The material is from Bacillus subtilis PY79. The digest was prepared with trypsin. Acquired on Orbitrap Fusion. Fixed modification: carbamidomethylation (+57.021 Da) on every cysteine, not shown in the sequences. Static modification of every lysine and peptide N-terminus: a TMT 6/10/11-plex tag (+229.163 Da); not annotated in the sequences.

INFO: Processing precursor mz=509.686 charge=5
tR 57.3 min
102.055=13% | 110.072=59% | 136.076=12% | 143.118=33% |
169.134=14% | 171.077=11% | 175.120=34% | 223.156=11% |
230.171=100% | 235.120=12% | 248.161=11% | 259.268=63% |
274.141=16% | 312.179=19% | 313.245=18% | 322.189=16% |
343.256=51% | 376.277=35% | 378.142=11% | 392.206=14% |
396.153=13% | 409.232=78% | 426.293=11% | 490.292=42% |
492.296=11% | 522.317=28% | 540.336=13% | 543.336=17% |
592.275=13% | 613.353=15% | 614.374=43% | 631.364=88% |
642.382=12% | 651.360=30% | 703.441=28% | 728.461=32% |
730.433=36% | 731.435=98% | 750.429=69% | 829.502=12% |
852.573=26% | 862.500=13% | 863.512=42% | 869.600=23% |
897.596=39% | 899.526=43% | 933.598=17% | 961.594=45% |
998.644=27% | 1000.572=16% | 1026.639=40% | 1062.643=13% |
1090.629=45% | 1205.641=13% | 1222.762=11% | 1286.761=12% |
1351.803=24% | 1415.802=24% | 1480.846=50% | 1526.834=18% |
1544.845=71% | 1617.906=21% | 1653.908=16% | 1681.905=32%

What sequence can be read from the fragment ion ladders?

The precursor ion at m/z 509.686 carries charge 5+, so its neutral mass is 2543.394 Da.

From a start of water plus a proton (19.018), the y ions read from the C-terminal end:
y1 175.120: +156.102 = R
y2 312.179: +137.059 = H
y3 409.232: +97.053 = P
y4 522.317: +113.085 = L/I
y5 651.360: +129.043 = E
y6 750.429: +99.069 = V
y7 863.512: +113.083 = L/I
y8 1000.572: +137.060 = H
Last y ion to whole peptide (MH+): 1543.83 = a stretch of undetermined residues

b ions in order from the N-terminus, measured from a proton (1.007):
b1 343.256: +342.249 = L/I with the terminal +229.16
b2 490.292: +147.036 = M(+15.99)
b4 961.594: +471.302 = a gap, perhaps K(+229.16) + N
b5 1090.629: +129.035 = E
b7 1286.761: +196.132 = a gap, perhaps P + V
b8 1415.802: +129.041 = E
b9 1544.845: +129.043 = E
b10 1681.905: +137.060 = H

Putting the steps together: LM(+15.99)<gap 471.302>E<gap 196.132>EEHLVELPHR. This is not a full sequence. Leu and Ile weigh the same, so both are written L.

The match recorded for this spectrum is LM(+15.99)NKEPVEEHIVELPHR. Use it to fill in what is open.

471.302 = NK(+229.16) (calculated 471.301)
196.132 = PV (calculated 196.121)
Calculated mass 2543.394 Da; observed 2543.394 Da.

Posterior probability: 99%
Matched peaks:
cleaved tag 230.17
y3 409.23
b9 1544.85
y6 750.43
Imm-H 110.07
b1 343.26
b9-64 1480.85
b5 1090.63
b4 961.59
b2 490.29
y7 863.51
b5-64 1026.64
b4-64 897.60
y1 175.12
b10 1681.91
y5 651.36
y4 522.32
b8 1415.80
b8-64 1351.80
b10-64 1617.91
y2 312.18
b9-18 1526.83
a4 933.60
a10 1653.91
y8 1000.57
y3-17 392.21
internal-PVEEH 592.28
internal-EEH 396.15
a5 1062.64
Imm-E 102.06
b3-64 540.34
b7 1286.76
b7-64 1222.76
b2-64 426.29
internal-EEH-18 378.14